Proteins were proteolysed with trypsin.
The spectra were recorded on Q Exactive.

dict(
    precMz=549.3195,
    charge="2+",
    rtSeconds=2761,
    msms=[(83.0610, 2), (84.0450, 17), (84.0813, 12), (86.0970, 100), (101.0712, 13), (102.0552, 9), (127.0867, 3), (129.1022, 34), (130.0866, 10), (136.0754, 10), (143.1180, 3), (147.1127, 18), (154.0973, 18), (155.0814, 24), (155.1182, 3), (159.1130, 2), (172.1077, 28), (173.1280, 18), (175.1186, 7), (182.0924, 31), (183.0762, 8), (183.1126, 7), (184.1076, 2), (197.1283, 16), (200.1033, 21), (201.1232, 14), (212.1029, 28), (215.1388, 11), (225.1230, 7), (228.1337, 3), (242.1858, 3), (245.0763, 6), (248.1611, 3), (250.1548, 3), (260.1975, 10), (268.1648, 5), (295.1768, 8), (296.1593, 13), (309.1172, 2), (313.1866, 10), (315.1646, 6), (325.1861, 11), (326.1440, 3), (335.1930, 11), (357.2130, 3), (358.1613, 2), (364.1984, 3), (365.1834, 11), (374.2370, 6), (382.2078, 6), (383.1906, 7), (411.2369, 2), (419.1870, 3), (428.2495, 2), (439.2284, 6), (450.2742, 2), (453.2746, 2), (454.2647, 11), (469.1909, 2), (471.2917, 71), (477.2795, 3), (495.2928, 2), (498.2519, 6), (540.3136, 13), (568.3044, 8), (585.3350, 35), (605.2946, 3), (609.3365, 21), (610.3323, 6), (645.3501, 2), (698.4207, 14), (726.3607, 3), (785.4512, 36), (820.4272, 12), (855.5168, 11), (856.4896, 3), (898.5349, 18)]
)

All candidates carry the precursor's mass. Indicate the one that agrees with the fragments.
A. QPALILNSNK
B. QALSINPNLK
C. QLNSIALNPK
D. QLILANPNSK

It's B: QALSINPNLK.

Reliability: 99%
Peaks accounted for: 86.10 -> Imm-L/I, 471.29 -> y4+, 785.45 -> y7+, 585.34 -> y5+, 129.10 -> y1-H2O+, 182.09 -> b2-H2O+, 212.10 -> int(NP), 172.11 -> a2+, 200.10 -> b2+, 609.34 -> b6-H2O+, 898.53 -> y8+, 173.13 -> int(LS-CO), 147.11 -> y1+, 84.05 -> Imm-Q-NH3, 201.12 -> int(LS), 698.42 -> y6+, 101.07 -> a1+, 296.16 -> b3-NH3+, 540.31 -> prec-H2O++, 84.08 -> Imm-K-NH3, 820.43 -> b8-H2O+, 454.26 -> y4-NH3+, 325.19 -> int(INP), 130.09 -> y1-NH3+, 260.20 -> y2+, 313.19 -> b3+, 568.30 -> y5-NH3+, 183.08 -> b2-NH3+, 295.18 -> b3-H2O+, 383.19 -> b4-NH3+, 183.11 -> int(LS-H2O), 439.23 -> int(INPN), 315.16 -> int(SIN), 374.24 -> y3+, 382.21 -> b4-H2O+, 326.14 -> int(NPN), 357.21 -> y3-NH3+, 242.19 -> y2-H2O+, 228.13 -> int(IN), 495.29 -> b5-H2O+, 184.11 -> int(NP-CO), 428.25 -> int(LSIN)